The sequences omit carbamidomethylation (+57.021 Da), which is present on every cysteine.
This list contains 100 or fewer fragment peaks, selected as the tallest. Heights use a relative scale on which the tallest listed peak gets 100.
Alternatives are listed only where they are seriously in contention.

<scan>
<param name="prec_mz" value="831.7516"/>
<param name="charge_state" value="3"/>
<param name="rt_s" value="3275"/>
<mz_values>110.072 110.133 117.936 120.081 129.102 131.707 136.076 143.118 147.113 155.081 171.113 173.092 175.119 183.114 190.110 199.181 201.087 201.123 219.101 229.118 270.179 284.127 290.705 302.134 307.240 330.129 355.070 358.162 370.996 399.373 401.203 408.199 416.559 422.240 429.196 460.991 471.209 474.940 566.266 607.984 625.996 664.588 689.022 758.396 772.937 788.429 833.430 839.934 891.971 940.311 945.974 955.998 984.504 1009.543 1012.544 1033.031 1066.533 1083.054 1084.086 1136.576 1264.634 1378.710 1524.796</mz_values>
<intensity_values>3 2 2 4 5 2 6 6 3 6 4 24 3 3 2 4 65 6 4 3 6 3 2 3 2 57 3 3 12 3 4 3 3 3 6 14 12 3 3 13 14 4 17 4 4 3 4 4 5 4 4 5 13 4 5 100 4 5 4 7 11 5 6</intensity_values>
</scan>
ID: AEEVPGEGSLFLQAETRAWFQK [probable]
Theoretical neutral mass: 2492.2336 Da
Protein's organism: Homo sapiens
Peak annotations: immonium F at 120.081; y1-H2O at 129.102; y1 at 147.113; int PG at 155.081; a2 at 173.092; int SL-H2O at 183.114; b2 at 201.087; int SL at 201.123; int EV at 229.118; int PGE at 284.127; a3 at 302.134; b3 at 330.129; int EEV at 358.162; a4 at 401.203; y3 at 422.240; b4 at 429.196; y16^2 at 955.998; y17^2 at 984.504; y18^2 at 1033.031; y9 at 1136.576; y10 at 1264.634; y12 at 1524.796

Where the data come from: Sample species: Homo sapiens. Proteins were cut into peptides with trypsin. The spectra were recorded with HCD fragmentation.